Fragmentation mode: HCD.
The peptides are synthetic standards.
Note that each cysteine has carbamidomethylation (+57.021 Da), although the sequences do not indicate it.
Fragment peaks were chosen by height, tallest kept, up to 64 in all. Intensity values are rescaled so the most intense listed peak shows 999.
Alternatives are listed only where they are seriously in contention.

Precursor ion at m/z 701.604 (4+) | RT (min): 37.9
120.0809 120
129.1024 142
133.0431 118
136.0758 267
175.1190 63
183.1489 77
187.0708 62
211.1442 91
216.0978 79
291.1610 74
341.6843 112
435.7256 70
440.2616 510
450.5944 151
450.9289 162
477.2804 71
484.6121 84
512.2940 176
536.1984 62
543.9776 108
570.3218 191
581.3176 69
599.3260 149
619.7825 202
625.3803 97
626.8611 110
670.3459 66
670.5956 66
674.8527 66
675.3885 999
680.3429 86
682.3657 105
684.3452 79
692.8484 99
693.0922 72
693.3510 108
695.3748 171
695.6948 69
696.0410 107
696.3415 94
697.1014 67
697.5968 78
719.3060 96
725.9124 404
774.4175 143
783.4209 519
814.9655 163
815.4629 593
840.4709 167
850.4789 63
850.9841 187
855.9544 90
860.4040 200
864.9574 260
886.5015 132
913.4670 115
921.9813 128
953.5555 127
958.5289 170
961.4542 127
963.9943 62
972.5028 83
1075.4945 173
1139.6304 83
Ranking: {"RLNQSTCTNYDTPLWLNTGKPPAR": "firm, 99%"}
Modifications: only the fixed ones; Molecular formula: C121H191N37O38S; Calculated mass: 2802.3871 Da; Backbone bonds with an ion: 15 of 23
Fragment ions:
  133.0431 imm. C(cam)
  136.0758 imm. Y
  175.1190 y1+
  183.1489 int. PL-CO
  211.1442 int. PL
  216.0978 int. QS
  291.1610 b5-H2O++
  341.6843 b6-H2O++
  440.2616 y4+
  450.5944 y12+++
  450.9289 y12+++ isotope
  477.2804 y9++
  512.2940 b4+
  570.3218 y10++
  581.3176 b5-H2O+
  599.3260 b5+
  619.7825 b10++
  625.3803 y6+
  626.8611 y11++
  675.3885 y12++
  682.3657 b6-H2O+
  697.1014 p-H2O++++
  719.3060 b12-NH3++
  725.9124 y13++
  774.4175 y14-H2O++
  783.4209 y14++
  840.4709 y8+
  855.9544 y15-H2O++
  860.4040 b7+
  864.9574 y15++
  913.4670 y16-NH3++
  921.9813 y16++
  953.5555 y9+
  961.4542 b8+
  963.9943 y17-NH3++
  972.5028 y17++
  1075.4945 b9+
  1139.6304 y10+